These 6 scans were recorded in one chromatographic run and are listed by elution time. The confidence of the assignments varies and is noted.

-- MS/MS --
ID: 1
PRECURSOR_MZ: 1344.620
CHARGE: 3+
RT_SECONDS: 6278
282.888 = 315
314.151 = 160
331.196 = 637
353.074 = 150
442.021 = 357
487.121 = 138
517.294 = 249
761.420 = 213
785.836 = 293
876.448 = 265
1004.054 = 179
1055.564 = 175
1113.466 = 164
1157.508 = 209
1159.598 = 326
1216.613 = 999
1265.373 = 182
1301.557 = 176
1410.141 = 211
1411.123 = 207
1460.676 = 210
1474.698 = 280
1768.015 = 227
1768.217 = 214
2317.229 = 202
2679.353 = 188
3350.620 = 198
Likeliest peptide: MSLSSSTSETTVTTKEEEDNNGNLEEGPSVDMLSVSPK isolated at M+2 (prob. 55%)
Labelled peaks: 314.151 [b(3)-H2O+], 331.196 [y(3)+], 517.294 [y(5)+], 761.420 [y(7)+], 876.448 [y(8)+], 1159.598 [y(11)+], 1216.613 [y(12)+], 1410.141 [y(26)++], 1474.698 [y(14)+]

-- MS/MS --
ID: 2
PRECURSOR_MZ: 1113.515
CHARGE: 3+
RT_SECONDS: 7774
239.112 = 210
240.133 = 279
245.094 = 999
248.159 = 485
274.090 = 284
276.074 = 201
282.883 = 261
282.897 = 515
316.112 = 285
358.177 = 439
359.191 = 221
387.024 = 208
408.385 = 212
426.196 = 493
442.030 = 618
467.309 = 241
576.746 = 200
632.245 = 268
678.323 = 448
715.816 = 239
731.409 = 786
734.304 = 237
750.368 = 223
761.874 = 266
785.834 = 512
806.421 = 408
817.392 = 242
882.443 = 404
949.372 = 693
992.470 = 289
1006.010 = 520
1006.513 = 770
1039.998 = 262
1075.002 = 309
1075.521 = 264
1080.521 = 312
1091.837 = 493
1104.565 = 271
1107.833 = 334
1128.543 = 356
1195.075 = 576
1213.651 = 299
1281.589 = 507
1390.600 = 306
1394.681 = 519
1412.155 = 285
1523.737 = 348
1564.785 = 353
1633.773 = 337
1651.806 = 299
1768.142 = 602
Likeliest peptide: PM(ox)LC(cam)GGTSEPAAADAEIQQLC(cam)DTVKTEAETK isolated at M+1 (prob. 80%) or P(ox)MLC(cam)GGTSEPAAADAEIQQLC(cam)DTVKTEAETK isolated at M+1 (prob. 5%)
The site of the modification is ambiguous.
Labelled peaks, taking the likeliest candidate: 240.133 [internal PAA], 245.094 [b(2)+], 248.159 [y(2)+], 316.112 [internal DAE], 358.177 [b(3)+], 359.191 [y(3)-H2O+], 426.196 [internal PAAAD], 632.245 [b(6)+], 678.323 [y(6)+], 761.874 [y(13)++], 806.421 [y(7)+], 817.392 [y(14)-NH3++], 882.443 [y(15)++], 949.372 [b(9)+], 1039.998 [y(18)++], 1075.521 [y(19)++], 1091.837 [parent-CH4SO+++], 1195.075 [y(22)++], 1281.589 [y(11)+], 1394.681 [y(12)+], 1633.773 [y(14)-NH3+]

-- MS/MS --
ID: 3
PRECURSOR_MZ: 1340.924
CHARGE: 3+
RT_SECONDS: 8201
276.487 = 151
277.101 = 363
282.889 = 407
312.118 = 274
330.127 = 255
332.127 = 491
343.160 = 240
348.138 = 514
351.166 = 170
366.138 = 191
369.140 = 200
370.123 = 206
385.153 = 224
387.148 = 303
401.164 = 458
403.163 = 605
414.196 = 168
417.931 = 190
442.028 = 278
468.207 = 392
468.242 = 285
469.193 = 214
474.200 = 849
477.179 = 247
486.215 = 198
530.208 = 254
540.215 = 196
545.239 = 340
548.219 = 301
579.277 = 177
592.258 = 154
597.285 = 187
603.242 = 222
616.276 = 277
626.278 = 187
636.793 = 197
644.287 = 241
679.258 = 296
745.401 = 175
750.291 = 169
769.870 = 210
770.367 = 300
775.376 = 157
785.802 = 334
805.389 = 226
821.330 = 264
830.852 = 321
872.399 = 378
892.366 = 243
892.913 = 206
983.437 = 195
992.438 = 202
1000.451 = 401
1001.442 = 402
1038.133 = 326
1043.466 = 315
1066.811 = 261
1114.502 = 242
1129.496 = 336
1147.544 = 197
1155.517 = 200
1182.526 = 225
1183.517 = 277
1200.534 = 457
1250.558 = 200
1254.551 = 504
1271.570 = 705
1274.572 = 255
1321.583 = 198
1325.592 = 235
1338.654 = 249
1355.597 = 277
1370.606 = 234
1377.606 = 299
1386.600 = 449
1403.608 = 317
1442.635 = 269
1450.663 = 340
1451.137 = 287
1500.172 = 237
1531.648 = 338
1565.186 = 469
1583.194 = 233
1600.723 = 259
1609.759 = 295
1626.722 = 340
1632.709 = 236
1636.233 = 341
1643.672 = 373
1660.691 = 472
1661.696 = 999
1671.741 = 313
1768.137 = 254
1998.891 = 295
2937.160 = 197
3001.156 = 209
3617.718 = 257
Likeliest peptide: QEEVKEEEQAAMEEPAAVEEKEQEQVEAAAMAEAEE isolated at M+2 (prob. 80%) or QEEVKEEEQAAMEEPAAVEEKEQ(deam)EQVEAAAMAEAEE isolated at M+1 (prob. 10%) or QEEVKEEEQAAMEEPAAVEEKEQEQ(deam)VEAAAMAEAEE isolated at M+1 (prob. 5%)
Deamidation and a 13C precursor both add about 1 Da.
Labelled peaks, taking the likeliest candidate: 277.101 [y(2)+], 330.127 [y(3)-H2O+], 332.127 [internal AME], 343.160 [internal EAAA], 348.138 [y(3)+], 369.140 [b(3)-H2O+], 370.123 [b(3)-NH3+], 387.148 [b(3)+], 401.164 [internal AEAE], 403.163 [internal AAME], 468.207 [b(4)-H2O+], 468.242 [internal PAAVE], 469.193 [b(4)-NH3+], 477.179 [y(4)+], 486.215 [b(4)+], 530.208 [y(5)-H2O+], 548.219 [y(5)+], 592.258 [b(10)-NH3++], 597.285 [b(5)-NH3+], 679.258 [y(6)+], 750.291 [y(7)+], 821.330 [y(8)+], 830.852 [b(14)++], 872.399 [b(7)+], 892.366 [y(9)+], 983.437 [b(8)-H2O+], 1001.442 [b(8)+], 1129.496 [b(9)+], 1182.526 [b(10)-H2O+], 1183.517 [b(10)-NH3+], 1200.534 [b(10)+], 1254.551 [b(11)-NH3+], 1271.570 [b(11)+], 1321.583 [b(23)++], 1377.606 [b(24)-NH3++], 1531.648 [b(13)+], 1565.186 [y(29)-H2O++], 1626.722 [b(29)-NH3++], 1643.672 [b(14)-NH3+], 1660.691 [b(14)+], 1661.696 [b(14)+ 13C], 1998.891 [b(18)+]

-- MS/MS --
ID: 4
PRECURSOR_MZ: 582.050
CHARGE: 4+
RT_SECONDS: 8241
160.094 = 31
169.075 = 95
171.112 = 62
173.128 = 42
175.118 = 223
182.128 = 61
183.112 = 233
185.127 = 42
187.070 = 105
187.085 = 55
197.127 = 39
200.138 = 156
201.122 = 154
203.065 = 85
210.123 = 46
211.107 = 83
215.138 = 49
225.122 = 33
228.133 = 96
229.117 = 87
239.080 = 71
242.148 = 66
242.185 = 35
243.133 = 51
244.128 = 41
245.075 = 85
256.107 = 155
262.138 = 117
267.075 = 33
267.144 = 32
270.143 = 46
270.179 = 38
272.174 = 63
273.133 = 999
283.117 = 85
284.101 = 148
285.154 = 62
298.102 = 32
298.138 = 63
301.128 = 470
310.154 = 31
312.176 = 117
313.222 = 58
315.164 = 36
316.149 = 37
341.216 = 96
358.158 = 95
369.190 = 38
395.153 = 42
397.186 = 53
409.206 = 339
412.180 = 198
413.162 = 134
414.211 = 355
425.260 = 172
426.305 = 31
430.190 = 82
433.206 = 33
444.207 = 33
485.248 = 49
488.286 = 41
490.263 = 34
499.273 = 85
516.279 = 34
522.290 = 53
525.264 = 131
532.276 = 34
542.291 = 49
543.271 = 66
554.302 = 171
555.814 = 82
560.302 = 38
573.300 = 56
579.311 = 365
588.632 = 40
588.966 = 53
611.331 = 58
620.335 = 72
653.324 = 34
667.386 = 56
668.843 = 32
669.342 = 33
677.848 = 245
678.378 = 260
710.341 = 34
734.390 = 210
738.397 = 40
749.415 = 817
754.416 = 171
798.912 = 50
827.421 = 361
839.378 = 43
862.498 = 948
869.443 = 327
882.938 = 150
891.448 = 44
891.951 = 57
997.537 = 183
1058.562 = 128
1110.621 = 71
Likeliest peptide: QVSDLQGELDELKDSLELHR isolated at M+1 (prob. 99%)
PTMs: none
Labelled peaks: 175.118 [y(1)+], 200.138 [a(2)+], 210.123 [b(2)-H2O+], 211.107 [b(2)-NH3+], 228.133 [b(2)+], 298.138 [b(3)-NH3+], 312.176 [y(2)+], 315.164 [b(3)+], 316.149 [internal SDL], 358.158 [internal ELD], 412.180 [b(4)-H2O+], 413.162 [b(4)-NH3+], 425.260 [y(3)+], 430.190 [b(4)+], 444.207 [internal SDLQ], 490.263 [y(8)-H2O++], 499.273 [y(8)++], 525.264 [b(5)-H2O+], 543.271 [b(5)+], 554.302 [y(4)+], 555.814 [y(9)++], 611.331 [y(10)-H2O++], 620.335 [y(10)++], 653.324 [b(6)-H2O+], 667.386 [y(5)+], 668.843 [y(11)-H2O++], 669.342 [y(11)-H2O++ 13C], 677.848 [y(11)++], 710.341 [b(7)-H2O+], 734.390 [y(12)++], 754.416 [y(6)+], 798.912 [y(13)++], 827.421 [y(14)++], 839.378 [b(8)-H2O+], 869.443 [y(7)+], 882.938 [y(15)-NH3++], 891.448 [y(15)++], 891.951 [y(15)++ 13C], 997.537 [y(8)+], 1110.621 [y(9)+]

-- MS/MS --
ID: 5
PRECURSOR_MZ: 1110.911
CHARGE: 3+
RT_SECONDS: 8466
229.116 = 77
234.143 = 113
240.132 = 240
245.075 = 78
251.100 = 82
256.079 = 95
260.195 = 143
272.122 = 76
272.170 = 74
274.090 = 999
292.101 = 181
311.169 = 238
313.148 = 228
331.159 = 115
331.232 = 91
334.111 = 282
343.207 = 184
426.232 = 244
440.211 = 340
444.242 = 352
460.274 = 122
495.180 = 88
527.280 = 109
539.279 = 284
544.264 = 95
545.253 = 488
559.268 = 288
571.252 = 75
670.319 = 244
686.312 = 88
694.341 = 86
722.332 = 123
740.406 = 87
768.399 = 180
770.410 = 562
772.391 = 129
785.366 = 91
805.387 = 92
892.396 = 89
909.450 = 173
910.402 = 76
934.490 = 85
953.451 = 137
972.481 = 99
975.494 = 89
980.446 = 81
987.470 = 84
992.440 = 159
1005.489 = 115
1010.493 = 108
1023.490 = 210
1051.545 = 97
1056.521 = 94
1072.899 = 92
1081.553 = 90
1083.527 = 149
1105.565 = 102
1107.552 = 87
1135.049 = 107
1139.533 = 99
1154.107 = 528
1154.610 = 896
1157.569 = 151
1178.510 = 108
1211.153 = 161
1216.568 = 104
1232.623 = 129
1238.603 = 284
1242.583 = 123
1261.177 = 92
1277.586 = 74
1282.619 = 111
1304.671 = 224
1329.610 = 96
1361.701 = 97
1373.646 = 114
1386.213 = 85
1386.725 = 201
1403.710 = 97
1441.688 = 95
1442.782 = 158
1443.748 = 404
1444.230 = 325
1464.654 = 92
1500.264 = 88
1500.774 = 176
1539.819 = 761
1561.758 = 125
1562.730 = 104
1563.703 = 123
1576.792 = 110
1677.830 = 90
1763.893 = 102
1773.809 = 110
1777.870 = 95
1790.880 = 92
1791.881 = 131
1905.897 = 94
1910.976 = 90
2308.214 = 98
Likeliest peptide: DSKLDYSTIPTVVFSHPPIGTVGLTEDEAIK isolated at M+1 (prob. 99%)
PTMs: none
Labelled peaks: 260.195 [y(2)+], 313.148 [b(3)-H2O+], 331.159 [b(3)+], 331.232 [y(3)+], 426.232 [b(4)-H2O+], 444.242 [b(4)+], 460.274 [y(4)+], 559.268 [b(5)+], 722.332 [b(6)+], 770.410 [y(15)++], 805.387 [y(7)+], 892.396 [b(8)-H2O+], 910.402 [b(8)+], 975.494 [y(9)+], 1005.489 [b(9)-H2O+], 1023.490 [b(9)+], 1105.565 [y(21)++], 1154.107 [y(22)++], 1154.610 [y(22)++ 13C], 1232.623 [y(12)+], 1261.177 [y(24)++], 1304.671 [y(25)++], 1386.213 [y(26)++], 1386.725 [y(26)++ 13C], 1442.782 [y(14)+], 1443.748 [y(27)++], 1539.819 [y(15)+], 1763.893 [y(17)+], 1790.880 [b(16)+], 1791.881 [b(16)+ 13C], 1910.976 [y(18)+]

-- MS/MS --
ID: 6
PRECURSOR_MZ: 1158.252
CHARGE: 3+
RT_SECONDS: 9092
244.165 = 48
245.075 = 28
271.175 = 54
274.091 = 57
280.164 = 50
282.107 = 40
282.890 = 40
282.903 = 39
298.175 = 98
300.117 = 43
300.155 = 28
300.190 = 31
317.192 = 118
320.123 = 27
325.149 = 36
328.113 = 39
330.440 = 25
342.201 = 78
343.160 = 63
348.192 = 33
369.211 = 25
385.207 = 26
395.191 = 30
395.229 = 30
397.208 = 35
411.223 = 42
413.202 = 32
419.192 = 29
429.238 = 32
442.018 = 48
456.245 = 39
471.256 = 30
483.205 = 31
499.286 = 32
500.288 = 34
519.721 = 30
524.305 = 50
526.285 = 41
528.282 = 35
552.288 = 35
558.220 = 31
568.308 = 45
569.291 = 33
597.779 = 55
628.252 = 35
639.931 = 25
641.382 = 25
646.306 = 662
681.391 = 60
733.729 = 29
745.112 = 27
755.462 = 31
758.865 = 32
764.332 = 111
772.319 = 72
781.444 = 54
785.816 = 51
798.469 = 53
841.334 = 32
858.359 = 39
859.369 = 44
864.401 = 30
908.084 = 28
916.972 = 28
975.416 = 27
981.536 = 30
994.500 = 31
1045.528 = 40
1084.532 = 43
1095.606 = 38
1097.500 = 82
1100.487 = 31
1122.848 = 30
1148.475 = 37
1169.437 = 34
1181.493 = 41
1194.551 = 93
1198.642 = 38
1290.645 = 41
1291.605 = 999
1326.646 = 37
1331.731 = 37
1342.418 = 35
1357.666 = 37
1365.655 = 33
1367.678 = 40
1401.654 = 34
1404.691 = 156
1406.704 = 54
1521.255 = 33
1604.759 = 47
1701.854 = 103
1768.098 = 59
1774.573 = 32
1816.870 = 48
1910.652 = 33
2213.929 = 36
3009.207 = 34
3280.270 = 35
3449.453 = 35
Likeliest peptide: DILRSLVSNPDDVMVDPSLLPPSFVGSMGDAAR isolated at M+2 (prob. 80%) or DILRSLVSN(deam)PDDVMVDPSLLPPSFVGSMGDAAR isolated at M+1 (prob. 10%)
Deamidation and a 13C precursor both add about 1 Da.
Labelled peaks, taking the likeliest candidate: 280.164 [internal PSL-H2O], 282.107 [internal DPS-H2O], 298.175 [internal PSL], 300.117 [internal DPS], 300.190 [internal SLV], 317.192 [y(3)+], 328.113 [internal PDD], 342.201 [b(3)+], 395.229 [internal LPPS], 413.202 [internal DPSL], 528.282 [internal PPSFV], 558.220 [internal PDDVM], 568.308 [b(5)-NH3+], 597.779 [y(12)++], 646.306 [y(13)++], 681.391 [b(6)-NH3+], 764.332 [y(8)+], 981.536 [b(9)-NH3+], 1095.606 [b(10)+], 1097.500 [y(11)+], 1194.551 [y(12)+], 1291.605 [y(13)+], 1404.691 [y(14)+], 1604.759 [b(31)-NH3++], 1701.854 [y(17)+], 1816.870 [y(18)+]

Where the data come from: Organism(s): Sparus aurata. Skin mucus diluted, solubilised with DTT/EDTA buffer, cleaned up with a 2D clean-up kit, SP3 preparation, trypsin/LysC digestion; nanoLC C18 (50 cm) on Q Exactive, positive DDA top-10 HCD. The sample was digested using trypsin. The measurements were made on Q Exactive.